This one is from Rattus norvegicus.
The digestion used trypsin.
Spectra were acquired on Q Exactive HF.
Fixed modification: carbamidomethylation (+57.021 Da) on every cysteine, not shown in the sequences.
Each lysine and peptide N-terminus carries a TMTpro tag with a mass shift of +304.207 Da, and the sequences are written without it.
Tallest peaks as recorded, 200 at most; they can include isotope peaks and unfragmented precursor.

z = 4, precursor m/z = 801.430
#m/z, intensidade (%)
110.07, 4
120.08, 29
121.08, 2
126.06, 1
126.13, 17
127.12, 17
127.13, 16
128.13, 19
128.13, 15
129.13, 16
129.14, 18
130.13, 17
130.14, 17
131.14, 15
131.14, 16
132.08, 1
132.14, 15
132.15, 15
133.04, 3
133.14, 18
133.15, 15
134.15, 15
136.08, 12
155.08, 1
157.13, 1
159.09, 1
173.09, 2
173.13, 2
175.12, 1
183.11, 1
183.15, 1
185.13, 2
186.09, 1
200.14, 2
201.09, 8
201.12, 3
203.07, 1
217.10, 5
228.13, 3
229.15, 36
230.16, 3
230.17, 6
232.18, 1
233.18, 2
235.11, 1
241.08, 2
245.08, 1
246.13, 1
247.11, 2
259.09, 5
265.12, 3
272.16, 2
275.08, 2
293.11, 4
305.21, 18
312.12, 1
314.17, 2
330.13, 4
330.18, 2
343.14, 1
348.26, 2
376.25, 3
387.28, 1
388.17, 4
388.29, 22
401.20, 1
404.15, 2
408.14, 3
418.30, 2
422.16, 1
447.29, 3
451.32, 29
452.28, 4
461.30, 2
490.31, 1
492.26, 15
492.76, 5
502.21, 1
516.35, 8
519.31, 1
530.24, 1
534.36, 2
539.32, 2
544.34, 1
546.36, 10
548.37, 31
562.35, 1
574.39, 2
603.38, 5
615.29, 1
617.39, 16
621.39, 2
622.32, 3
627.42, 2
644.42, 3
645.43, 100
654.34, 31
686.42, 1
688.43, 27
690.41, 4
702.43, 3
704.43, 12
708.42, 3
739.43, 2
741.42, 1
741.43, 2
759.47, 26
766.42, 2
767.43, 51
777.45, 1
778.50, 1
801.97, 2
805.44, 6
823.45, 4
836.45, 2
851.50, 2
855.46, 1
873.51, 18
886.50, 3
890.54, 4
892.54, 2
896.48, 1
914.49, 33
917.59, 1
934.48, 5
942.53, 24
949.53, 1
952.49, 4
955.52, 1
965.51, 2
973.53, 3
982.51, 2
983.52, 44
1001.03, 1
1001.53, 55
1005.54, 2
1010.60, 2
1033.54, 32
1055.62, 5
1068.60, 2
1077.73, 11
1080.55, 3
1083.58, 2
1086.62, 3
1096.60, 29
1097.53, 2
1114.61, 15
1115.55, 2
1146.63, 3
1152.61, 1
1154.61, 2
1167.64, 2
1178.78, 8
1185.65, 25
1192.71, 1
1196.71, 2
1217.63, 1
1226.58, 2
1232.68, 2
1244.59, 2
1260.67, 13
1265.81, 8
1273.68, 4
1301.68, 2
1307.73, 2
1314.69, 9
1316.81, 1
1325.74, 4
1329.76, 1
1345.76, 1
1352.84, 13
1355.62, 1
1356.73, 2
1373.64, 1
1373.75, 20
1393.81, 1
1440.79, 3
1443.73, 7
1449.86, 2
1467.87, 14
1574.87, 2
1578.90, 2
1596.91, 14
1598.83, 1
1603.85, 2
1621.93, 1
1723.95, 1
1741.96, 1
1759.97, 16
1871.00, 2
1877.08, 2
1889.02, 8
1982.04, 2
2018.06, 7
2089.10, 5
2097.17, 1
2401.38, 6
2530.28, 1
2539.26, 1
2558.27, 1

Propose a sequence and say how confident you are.
FSDLFSLAEEYEDSSTKPPK
Probability: 99%

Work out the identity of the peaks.
451.32 is y1+; 548.37 is y2+; 645.43 is y3+; 1077.73 is y4+; 1178.78 is y5+; 1265.81 is y6+; 1352.84 is y7+; 1467.87 is y8+; 1596.91 is y9+; 1759.97 is y10+; 1889.02 is y11+; 2018.06 is y12+; 2089.10 is y13+; 452.28 is b1+; 539.32 is b2+; 654.34 is b3+; 767.43 is b4+; 914.49 is b5+; 1001.53 is b6+; 1114.61 is b7+; 1185.65 is b8+; 1314.69 is b9+; 1443.73 is b10+; 2558.27 is b17+; 627.42 is y3-H2O+; 1449.86 is y8-H2O+; 1578.90 is y9-H2O+; 1741.96 is y10-H2O+; 1871.00 is y11-H2O+; 896.48 is b5-H2O+; 983.52 is b6-H2O+; 1096.60 is b7-H2O+; 1167.64 is b8-H2O+; 739.43 is a4+; 886.50 is a5+; 973.53 is a6+; 1086.62 is a7+; 2530.28 is a17+; 157.13 is int(LA-CO); 173.09 is int(AE-CO); 173.13 is int(SL-CO); 183.11 is int(SL-H2O); 185.13 is int(LA); 201.09 is int(AE); 201.12 is int(SL); 203.07 is int(SD); 217.10 is int(FS-H2O); 235.11 is int(FS); 241.08 is int(EE-H2O); 245.08 is int(ED); 259.09 is int(EE); 265.12 is int(EY-CO); 272.16 is int(SLA); 293.11 is int(EY); 312.12 is int(AEE-H2O); 314.17 is int(LAE); 330.13 is int(AEE); 401.20 is int(SLAE); 404.15 is int(EEY-H2O); 408.14 is int(YED); 422.16 is int(EEY); 516.35 is int(TK-H2O); 534.36 is int(TK); 621.39 is int(STK); 708.42 is int(SSTK); 120.08 is Imm-F; 136.08 is Imm-Y; 305.21 is tag ion; 126.13 is reporter; 127.12 is reporter; 127.13 is reporter; 128.13 is reporter; 128.13 is reporter; 129.13 is reporter; 129.14 is reporter; 130.13 is reporter; 130.14 is reporter; 131.14 is reporter; 131.14 is reporter; 132.14 is reporter; 132.15 is reporter; 133.14 is reporter; 133.15 is reporter; 134.15 is reporter; 121.08 is Imm-F isotope
Likely also present: QAVTPPGLQEAINDLVK [z=3] - 603.38 is b3+; 704.43 is b4+; 778.50 is y4+; 892.54 is y5+; 1325.74 is b10+